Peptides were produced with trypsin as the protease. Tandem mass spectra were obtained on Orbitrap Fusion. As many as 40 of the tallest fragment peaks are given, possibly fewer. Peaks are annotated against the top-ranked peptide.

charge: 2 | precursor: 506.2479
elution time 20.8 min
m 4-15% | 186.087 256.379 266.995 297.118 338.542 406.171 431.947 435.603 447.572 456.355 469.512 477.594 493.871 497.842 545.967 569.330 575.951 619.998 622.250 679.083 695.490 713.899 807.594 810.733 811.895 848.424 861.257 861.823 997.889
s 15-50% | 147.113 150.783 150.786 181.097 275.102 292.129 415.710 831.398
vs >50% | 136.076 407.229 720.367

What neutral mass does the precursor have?
In daltons, 1010.481, from (m/z − 1.00728) × 2.

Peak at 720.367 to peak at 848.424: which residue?
That is a gap of 128.057, so it matches glutamine (Q) (residue mass 128.059).

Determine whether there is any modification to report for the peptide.
No, there is none to report.

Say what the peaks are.
imm(Y) (136.076); y1 (147.113); internal NA (186.087); b2-NH3 (275.102); b2 (292.129); b3 (406.171); y3 (407.229); y6 (720.367); y7-NH3 (831.398); y7 (848.424)

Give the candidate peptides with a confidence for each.
  YQNAQPYK, 0.99

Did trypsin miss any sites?
Count: 0.

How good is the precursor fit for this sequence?
Error in ppm: -0.9 (calculated m/z 506.2483).

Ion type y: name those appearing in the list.
y1, y3, y6 and y7.

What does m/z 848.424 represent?
Assignment for m/z 848.424: y7, i.e. the last 7 residues (QNAQPYK), charge 1+.